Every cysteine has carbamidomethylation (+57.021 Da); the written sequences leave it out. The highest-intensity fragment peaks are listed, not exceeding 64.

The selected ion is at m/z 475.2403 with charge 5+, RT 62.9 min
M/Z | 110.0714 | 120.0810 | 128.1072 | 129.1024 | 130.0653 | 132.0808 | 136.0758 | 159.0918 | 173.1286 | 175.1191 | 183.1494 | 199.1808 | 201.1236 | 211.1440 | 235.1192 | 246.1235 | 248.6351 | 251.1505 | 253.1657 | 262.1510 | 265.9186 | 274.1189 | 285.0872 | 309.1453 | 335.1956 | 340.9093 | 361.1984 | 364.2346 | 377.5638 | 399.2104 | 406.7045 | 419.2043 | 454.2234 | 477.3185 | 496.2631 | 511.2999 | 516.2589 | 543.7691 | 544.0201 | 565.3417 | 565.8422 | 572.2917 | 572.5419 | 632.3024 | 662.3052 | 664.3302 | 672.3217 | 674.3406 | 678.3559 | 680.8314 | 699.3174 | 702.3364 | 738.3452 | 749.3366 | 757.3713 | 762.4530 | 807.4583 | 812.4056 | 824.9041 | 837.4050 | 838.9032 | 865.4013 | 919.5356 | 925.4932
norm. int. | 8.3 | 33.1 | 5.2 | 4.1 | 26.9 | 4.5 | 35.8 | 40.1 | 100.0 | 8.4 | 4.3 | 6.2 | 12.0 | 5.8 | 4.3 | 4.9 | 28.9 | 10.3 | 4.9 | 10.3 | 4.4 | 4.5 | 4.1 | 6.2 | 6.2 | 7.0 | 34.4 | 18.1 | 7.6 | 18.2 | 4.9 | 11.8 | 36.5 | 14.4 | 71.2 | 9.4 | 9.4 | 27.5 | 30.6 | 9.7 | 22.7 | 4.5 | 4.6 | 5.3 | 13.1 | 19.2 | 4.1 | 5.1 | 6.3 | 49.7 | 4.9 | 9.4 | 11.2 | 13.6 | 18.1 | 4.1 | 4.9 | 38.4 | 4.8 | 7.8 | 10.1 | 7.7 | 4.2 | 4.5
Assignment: SLLRGPSWDPFRDWYPHSR
ID confidence: good, 90%
Molecular formula: C110H154N32O28 | Calculated mass: 2371.1610 Da | Error: +1.7 ppm | Matched intensity: 54% | From protein: Heat shock protein beta-1 (HSPB1, P04792) | Species: Homo sapiens
Assigned peaks:
110.0714: Imm-H
120.0810: Imm-F
136.0758: Imm-Y
159.0918: Imm-W
173.1286: a2
175.1191: y1
201.1236: b2
235.1192: internal PH
246.1235: internal SW-CO
248.6351: y4^2+
262.1510: y2
274.1189: internal SW
399.2104: y3
419.2043: internal FRD
454.2234: y10^3+
496.2631: y4
516.2589: internal DPFR
632.3024: y9^2+
672.3217: y10-NH3^2+
680.8314: y10^2+
702.3364: internal PFRDW
738.3452: y11^2+
865.4013: internal PFRDWY

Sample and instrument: Derived from Homo sapiens. Recorded for this sample: run type: fraction series; material: ureter tissue; clinical group: healthy; extract: whole tissue protein extract, OFFGel isoelectric focusing prefractionation, tryptic digest; method: Q Exactive, 120 min reversed-phase gradient, DDA; fraction: OFFGel fraction 6. Ion dissociation was performed by HCD.